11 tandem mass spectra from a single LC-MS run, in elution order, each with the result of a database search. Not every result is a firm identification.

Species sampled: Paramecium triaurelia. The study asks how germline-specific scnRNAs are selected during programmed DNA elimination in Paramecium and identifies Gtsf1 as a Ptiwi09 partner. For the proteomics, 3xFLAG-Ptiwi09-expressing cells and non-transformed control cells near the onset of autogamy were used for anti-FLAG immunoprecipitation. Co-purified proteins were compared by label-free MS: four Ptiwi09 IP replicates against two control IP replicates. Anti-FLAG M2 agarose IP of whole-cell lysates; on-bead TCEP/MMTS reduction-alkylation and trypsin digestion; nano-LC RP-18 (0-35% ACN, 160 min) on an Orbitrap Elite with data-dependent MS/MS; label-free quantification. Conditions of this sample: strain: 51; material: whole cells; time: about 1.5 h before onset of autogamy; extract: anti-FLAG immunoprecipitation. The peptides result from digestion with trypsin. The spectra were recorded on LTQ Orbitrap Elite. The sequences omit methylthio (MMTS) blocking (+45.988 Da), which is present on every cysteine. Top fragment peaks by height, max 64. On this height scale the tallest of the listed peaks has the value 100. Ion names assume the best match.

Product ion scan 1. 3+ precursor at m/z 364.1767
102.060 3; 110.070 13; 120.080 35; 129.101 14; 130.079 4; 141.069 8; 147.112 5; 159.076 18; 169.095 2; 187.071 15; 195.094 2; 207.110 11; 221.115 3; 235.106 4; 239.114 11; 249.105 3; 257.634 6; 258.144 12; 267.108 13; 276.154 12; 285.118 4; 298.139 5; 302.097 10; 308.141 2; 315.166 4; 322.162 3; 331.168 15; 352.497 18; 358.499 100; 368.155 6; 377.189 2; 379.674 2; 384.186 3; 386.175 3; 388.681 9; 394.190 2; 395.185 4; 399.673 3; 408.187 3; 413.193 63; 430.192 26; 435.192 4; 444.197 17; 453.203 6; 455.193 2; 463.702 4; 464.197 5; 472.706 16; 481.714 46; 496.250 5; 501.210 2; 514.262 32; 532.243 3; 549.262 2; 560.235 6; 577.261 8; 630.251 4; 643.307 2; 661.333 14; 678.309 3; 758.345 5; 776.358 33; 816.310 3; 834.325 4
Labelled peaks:
y_1 +K	147.112
y_2 +E	276.154
y_3(2+) +H	207.110
y_4 +T	514.262
y_4(2+)	257.634
y_5 +F	661.333
y_5(2+)	331.168
y_6 +D	776.358
y_6(2+)	388.681
y_7(2+) +E	453.203
y_8(2+) +G	481.714
b_3 +KGE	315.166
b_4 +D	430.192
b_5 +F	577.261
b_6 +T	678.309
b_7(2+) +H	408.187
b_8(2+) +E	472.706
y_1-18	129.101
y_2-18	258.144
y_4-18	496.250
y_5-18(2+)	322.162
y_6-18	758.345
y_6-18(2+)	379.674
y_7-18(2+)	444.197
b_2-17	169.095
b_3-17	298.139
b_5-17	560.235
b_7-17(2+)	399.673
b_8-18(2+)	463.702
b_8-17(2+)	464.197
a_5	549.262
precursor-17(3+)	358.499
int(GE-28)	159.076
int(GE)	187.071
int(TH)	239.114
int(HE)	267.108
int(GED)	302.097
int(THE)	368.155
int(DFTH)	501.210
imm H	110.070
imm F	120.080
Match: KGEDFTHEK
How sure: 0.99
PTMs: none
Precursor mass error: -0.7 ppm
Protein match: Uncharacterized protein (POCTA_138.1.T0090058, A0A8S1SCR8)
Order not fixed by the main ion series: none

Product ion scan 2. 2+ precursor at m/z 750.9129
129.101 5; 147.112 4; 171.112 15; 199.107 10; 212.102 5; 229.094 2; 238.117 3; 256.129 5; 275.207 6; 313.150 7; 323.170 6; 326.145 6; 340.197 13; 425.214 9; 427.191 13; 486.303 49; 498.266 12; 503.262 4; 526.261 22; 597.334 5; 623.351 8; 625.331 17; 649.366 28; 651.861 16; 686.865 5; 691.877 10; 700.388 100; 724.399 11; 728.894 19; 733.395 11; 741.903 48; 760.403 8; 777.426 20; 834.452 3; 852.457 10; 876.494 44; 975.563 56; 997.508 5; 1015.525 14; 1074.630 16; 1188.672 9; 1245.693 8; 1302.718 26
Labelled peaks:
y_1 +K	147.112
y_2 +K	275.207
y_4 +PN	486.303
y_5 +Y	649.366
y_6 +Q	777.426
y_7 +V	876.494
y_8 +V	975.563
y_9 +V	1074.630
y_10 +N	1188.672
y_11 +G	1245.693
y_11(2+)	623.351
y_12 +G	1302.718
y_12(2+)	651.861
y_13(2+) +P	700.388
b_2 +TP	199.107
b_3 +G	256.129
b_4 +G	313.150
b_5 +N	427.191
b_6 +V	526.261
b_7 +V	625.331
b_8 +V	724.399
b_9 +Q	852.457
b_10 +Y	1015.525
y_1-18	129.101
y_6-17	760.403
y_13-17(2+)	691.877
b_3-18	238.117
b_9-18	834.452
b_10-18	997.508
a_2	171.112
a_6	498.266
a_7	597.334
precursor-18(2+)	741.903
int(PN)	212.102
int(GGN)	229.094
int(PGGN)	326.145
int(PNK)	340.197
int(PGGNV)	425.214
int(YPNK)	503.262
Match: TPGGNVVVQYPNKK
How sure: 0.99
PTMs: none
Precursor mass error: +1.1 ppm
Order not fixed by the main ion series: P11-N12

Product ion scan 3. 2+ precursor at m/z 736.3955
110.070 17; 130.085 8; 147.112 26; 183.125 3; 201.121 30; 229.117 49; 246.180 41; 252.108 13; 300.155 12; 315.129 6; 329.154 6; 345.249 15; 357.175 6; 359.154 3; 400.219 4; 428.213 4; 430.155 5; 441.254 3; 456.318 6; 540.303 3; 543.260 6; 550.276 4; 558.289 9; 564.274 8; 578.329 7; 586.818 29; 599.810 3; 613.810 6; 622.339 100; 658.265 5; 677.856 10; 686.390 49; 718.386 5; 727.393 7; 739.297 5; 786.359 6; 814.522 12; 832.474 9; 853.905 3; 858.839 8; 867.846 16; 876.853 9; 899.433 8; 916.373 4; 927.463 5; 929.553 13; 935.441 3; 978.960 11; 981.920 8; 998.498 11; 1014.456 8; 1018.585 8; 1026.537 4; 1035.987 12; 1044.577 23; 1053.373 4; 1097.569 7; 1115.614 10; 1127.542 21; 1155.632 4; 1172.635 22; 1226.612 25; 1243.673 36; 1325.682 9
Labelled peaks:
y_1 +K	147.112
y_2 +V	246.180
y_3 +V	345.249
y_7	814.522
y_8 +D	929.553
y_9 +D	1044.577
y_10 +A	1115.614
y_11 +G	1172.635
y_11(2+)	586.818
y_12 +A	1243.673
y_12(2+)	622.339
b_2 +VE	229.117
b_3 +A	300.155
b_4 +G	357.175
b_5 +A	428.213
b_7 +DD	658.265
b_8 +K	786.359
b_10 +PM	1014.456
b_11 +I	1127.542
b_11(2+)	564.274
b_12 +V	1226.612
b_12(2+)	613.810
b_13 +V	1325.682
y_1-17	130.085
y_13-18(2+)	677.856
a_2	201.121
a_5	400.219
precursor-18(2+)	727.393
int(AGAD)	315.129
int(DDK)	359.154
int(PMIV)	441.254
Match: VEAGADDKPMIVVK
How sure: 0.99
PTMs: none
Precursor mass error: +0.8 ppm
Order not fixed by the main ion series: V1-E2, P9-M10

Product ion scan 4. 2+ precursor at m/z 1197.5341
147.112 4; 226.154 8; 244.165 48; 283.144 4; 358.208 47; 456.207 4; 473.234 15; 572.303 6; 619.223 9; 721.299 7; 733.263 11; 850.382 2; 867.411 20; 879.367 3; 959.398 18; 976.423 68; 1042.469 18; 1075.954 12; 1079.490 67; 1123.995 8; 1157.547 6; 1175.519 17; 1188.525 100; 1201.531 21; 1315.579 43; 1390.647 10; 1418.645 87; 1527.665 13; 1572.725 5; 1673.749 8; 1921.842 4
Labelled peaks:
y_1 +K	147.112
y_2 +P	244.165
y_3 +N	358.208
y_4 +D	473.234
y_5 +V	572.303
y_6 +C	721.299
y_8 +GT	879.367
y_9 +P	976.423
y_11 +PQ	1201.531
y_12 +N	1315.579
y_14 +PD	1527.665
y_20(2+)	1042.469
y_21(2+) +Y	1123.995
b_8	867.411
b_10 +PD	1079.490
b_13 +NPQ	1418.645
b_15 +PG	1572.725
b_16 +T	1673.749
b_18 +CV	1921.842
b_20(2+) +DN	1075.954
y_2-18	226.154
y_4-17	456.207
y_9-17	959.398
b_8-17	850.382
b_11-18	1175.519
a_2	283.144
a_13	1390.647
precursor-18(2+)	1188.525
int(PGTCVD)	619.223
Match: FYTGGNARPDNPQPGTCVDNPK
How sure: 0.99
PTMs: only the fixed ones
Precursor mass error: +0.3 ppm
Order not fixed by the main ion series: T3-R8, P9-D10, P12-Q13

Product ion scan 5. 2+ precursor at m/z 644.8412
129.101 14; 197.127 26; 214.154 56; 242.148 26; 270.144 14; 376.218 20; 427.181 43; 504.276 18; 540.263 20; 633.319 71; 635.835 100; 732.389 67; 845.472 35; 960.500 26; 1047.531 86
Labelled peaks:
y_3 +TQK	376.218
y_4 +Q	504.276
y_5 +E	633.319
y_6 +V	732.389
y_7 +L	845.472
y_8 +D	960.500
y_9 +S	1047.531
b_2 +QL	242.148
y_1-18	129.101
b_4-17	427.181
b_5-17	540.263
a_2	214.154
precursor-18(2+)	635.835
Match: QLSDLVEQTQK
How sure: 0.99
PTMs: none
Precursor mass error: +0.6 ppm
Order not fixed by the main ion series: Q1-L2, T9-K11

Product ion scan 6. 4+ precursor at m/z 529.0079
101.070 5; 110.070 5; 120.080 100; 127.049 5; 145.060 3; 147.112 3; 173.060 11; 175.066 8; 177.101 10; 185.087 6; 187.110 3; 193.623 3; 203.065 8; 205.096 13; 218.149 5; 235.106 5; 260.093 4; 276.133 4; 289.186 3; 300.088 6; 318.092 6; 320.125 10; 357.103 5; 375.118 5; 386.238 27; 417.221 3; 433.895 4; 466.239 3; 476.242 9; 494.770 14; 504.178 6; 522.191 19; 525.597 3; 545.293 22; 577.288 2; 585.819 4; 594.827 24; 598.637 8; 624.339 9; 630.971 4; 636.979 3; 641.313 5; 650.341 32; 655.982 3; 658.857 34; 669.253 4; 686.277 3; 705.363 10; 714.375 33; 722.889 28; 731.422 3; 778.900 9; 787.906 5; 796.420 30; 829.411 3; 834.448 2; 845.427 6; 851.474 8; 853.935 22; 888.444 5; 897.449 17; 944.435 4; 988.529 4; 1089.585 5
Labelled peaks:
y_1 +K	147.112
y_2 +A	218.149
y_3 +A	289.186
y_4 +P	386.238
y_4(2+)	193.623
y_6 +TH	624.339
y_8 +QV	851.474
y_9 +H	988.529
y_9(2+)	494.770
y_10 +T	1089.585
y_10(2+)	545.293
y_11(2+) +V	594.827
y_12(2+) +Q	658.857
y_13(2+) +Q	722.889
y_14(2+) +F	796.420
y_15(2+) +D	853.935
y_16(2+) +S	897.449
y_16(3+)	598.637
y_17(3+) +D	636.979
y_18(3+) +G	655.982
b_2 +FG	205.096
b_3 +D	320.125
b_5 +SD	522.191
b_6 +F	669.253
y_8-17	834.448
y_11-18(2+)	585.819
y_12-17(2+)	650.341
y_13-17(2+)	714.375
y_14-17(2+)	787.906
y_15-17(2+)	845.427
y_16-18(2+)	888.444
b_5-18	504.178
a_2	177.101
int(DS)	203.065
int(FQ)	276.133
int(DSD)	318.092
int(GDSD)	375.118
int(QVTH)	466.239
imm Q	101.070
imm H	110.070
imm F	120.080
Match: FGDSDFQQVTHQVTHPAAK
How sure: 0.99
PTMs: none
Precursor mass error: +0.0 ppm
Protein match: Uncharacterized protein (POCTA_138.1.T0090058, A0A8S1SCR8)
Order not fixed by the main ion series: Q12-V13, T14-H15

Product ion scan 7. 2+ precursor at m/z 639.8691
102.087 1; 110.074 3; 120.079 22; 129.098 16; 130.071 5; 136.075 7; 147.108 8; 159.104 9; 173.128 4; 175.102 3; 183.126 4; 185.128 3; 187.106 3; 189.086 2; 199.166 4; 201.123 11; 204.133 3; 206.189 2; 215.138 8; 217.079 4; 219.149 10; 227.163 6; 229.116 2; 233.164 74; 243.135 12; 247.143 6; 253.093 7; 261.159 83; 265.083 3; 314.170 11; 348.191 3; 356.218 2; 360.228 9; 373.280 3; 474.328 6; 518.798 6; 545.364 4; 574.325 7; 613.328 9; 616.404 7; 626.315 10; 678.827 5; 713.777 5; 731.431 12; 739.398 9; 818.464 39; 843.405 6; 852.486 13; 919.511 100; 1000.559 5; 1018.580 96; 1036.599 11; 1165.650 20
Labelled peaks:
y_3 +ILK	373.280
y_4 +T	474.328
y_5 +A	545.364
y_6 +A	616.404
y_7 +D	731.431
y_8 +S	818.464
y_9 +T	919.511
y_10 +V	1018.580
y_11 +F	1165.650
b_2 +IF	261.159
b_3 +V	360.228
y_10-18	1000.559
y_11-18(2+)	574.325
a_2	233.164
int(VT-28)	173.128
int(TS)	189.086
int(VT)	201.123
int(TI)	215.138
int(FV-28)	219.149
int(FV)	247.143
int(FVT)	348.191
imm F	120.079
Match: IFVTSDAATILK
How sure: 0.99
PTMs: none
Precursor mass error: +0.4 ppm
Order not fixed by the main ion series: I10-K12

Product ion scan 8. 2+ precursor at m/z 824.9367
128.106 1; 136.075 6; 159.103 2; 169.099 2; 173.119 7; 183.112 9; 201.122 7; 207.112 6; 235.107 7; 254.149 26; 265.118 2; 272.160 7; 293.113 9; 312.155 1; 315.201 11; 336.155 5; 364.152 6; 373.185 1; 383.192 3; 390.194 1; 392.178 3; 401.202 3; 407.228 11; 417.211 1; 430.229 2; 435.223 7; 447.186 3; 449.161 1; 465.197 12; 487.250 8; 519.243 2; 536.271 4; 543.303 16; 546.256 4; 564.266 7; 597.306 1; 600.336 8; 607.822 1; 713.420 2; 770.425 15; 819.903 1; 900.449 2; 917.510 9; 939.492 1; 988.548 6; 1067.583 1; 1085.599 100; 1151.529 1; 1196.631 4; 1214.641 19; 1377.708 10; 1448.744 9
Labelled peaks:
y_3 +PAK	315.201
y_4 +D	430.229
y_5 +G	487.250
y_6 +I	600.336
y_7 +I	713.420
y_9 +FG	917.510
y_10 +A	988.548
y_11 +P	1085.599
y_11(2+)	543.303
y_12 +E	1214.641
y_12(2+)	607.822
y_13 +Y	1377.708
y_14 +A	1448.744
b_2 +VT	201.122
b_3 +A	272.160
b_4 +Y	435.223
b_5 +E	564.266
y_11-18	1067.583
y_12-18	1196.631
b_2-18	183.112
b_3-18	254.149
b_4-18	417.211
b_5-18	546.256
a_4	407.228
a_5	536.271
int(PA)	169.099
int(AY-28)	207.112
int(AY)	235.107
int(YE-28)	265.118
int(YE)	293.113
int(TAY)	336.155
int(AYE)	364.152
int(PAFG)	373.185
int(IGDP)	383.192
int(TAYE)	465.197
imm Y	136.075
Match: VTAYEPAFGIIGDPAK
How sure: 0.99
PTMs: none
Precursor mass error: +4.9 ppm
Order not fixed by the main ion series: V1-T2, F8-G9, P14-K16

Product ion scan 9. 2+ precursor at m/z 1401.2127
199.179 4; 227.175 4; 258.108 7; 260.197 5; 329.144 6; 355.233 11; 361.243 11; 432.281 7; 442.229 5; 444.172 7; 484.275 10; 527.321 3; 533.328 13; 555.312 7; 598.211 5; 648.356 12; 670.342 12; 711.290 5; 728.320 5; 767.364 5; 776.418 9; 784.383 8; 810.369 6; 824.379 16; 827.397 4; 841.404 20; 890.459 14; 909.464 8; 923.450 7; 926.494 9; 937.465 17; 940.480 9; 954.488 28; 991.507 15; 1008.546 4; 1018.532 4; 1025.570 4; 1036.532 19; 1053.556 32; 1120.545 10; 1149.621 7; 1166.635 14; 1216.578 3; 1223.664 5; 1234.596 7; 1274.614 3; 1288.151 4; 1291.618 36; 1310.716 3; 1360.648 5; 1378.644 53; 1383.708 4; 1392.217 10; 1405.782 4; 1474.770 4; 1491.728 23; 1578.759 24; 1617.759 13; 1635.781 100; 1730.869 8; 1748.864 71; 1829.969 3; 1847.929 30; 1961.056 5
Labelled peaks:
y_2 +LK	260.197
y_3 +T	361.243
y_4 +A	432.281
y_5 +T	533.328
y_6 +D	648.356
y_7 +Q	776.418
y_8 +N	890.459
y_9 +T	991.507
y_10 +E	1120.545
y_11 +N	1234.596
y_12 +G	1291.618
y_13 +S	1378.644
y_14 +L	1491.728
y_15 +S	1578.759
y_16 +G	1635.781
y_17 +L	1748.864
y_18 +V	1847.929
b_2 +LI	227.175
b_3 +Q	355.233
b_4 +E	484.275
b_5 +A	555.312
b_6 +D	670.342
b_7 +N	784.383
b_8 +G	841.404
b_9 +L	954.488
b_10 +V	1053.556
b_11 +L	1166.635
b_12 +G	1223.664
y_11-18	1216.578
y_13-18	1360.648
y_16-18	1617.759
y_17-18	1730.869
b_7-17	767.364
b_8-17	824.379
b_9-17	937.465
b_10-17	1036.532
b_11-17	1149.621
b_14-18	1405.782
a_2	199.179
a_5	527.321
a_9	926.494
precursor-18(2+)	1392.217
int(QE)	258.108
int(QEA)	329.144
int(IQEA)	442.229
int(QEAD)	444.172
Match: LIQEADNGLVLGSLSGNETNQDTATLK
How sure: 0.99
PTMs: none
Precursor mass error: +0.6 ppm
Order not fixed by the main ion series: L26-K27

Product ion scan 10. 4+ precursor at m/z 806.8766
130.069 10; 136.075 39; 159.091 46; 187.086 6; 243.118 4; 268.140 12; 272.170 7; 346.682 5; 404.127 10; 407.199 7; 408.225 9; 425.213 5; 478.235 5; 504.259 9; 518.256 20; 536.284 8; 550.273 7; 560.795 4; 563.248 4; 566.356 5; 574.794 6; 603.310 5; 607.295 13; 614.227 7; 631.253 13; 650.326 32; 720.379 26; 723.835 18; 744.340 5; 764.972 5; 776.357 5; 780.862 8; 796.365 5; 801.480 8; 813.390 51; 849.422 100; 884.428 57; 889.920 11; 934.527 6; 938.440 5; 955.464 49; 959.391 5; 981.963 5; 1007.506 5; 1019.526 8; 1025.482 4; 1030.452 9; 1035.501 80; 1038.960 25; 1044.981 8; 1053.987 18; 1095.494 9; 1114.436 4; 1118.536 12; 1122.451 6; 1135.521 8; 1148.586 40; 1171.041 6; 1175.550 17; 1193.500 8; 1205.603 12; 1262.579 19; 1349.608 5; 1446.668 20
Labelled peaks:
y_9	1035.501
y_9(2+)	518.256
y_10 +L	1148.586
y_10(2+)	574.794
b_5	607.295
b_6 +I	720.379
b_7 +E	849.422
b_7(2+)	425.213
b_15(2+)	938.440
b_17(2+) +SN	1038.960
b_18(2+) +L	1095.494
b_17-17(2+)	1030.452
Match: HQNNIIEKEM(ox)ESQFMSNLNSIMDSLQK
How sure: 0.30
Other contenders: HQNNIIEKEMESQFM(ox)SNLNSIMDSLQK (0.30)

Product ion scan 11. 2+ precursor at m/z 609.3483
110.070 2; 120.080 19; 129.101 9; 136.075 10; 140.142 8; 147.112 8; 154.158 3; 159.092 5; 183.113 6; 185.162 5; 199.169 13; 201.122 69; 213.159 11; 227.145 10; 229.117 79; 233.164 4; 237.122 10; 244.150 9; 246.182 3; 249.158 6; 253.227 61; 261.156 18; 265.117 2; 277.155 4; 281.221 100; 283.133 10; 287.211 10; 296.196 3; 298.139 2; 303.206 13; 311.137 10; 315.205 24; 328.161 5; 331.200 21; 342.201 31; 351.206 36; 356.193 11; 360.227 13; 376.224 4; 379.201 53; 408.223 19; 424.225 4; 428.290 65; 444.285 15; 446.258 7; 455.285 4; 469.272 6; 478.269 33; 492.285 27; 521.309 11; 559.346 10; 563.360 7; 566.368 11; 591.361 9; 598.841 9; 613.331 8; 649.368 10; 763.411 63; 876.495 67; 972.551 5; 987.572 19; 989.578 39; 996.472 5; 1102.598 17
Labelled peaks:
y_1 +K	147.112
y_2 +N	261.156
y_3 +F	408.223
y_4 +L	521.309
y_5 +Q	649.368
y_6 +N	763.411
y_7 +L	876.495
y_8 +L	989.578
b_2 +DL	229.117
b_3 +L	342.201
b_4 +L	455.285
y_1-18	129.101
y_8-17	972.551
a_2	201.122
int(LNQ)	356.193
imm F	120.080
Match: DLLLNQLFNK
How sure: 0.99
PTMs: none
Precursor mass error: +0.4 ppm
Order not fixed by the main ion series: D1-L2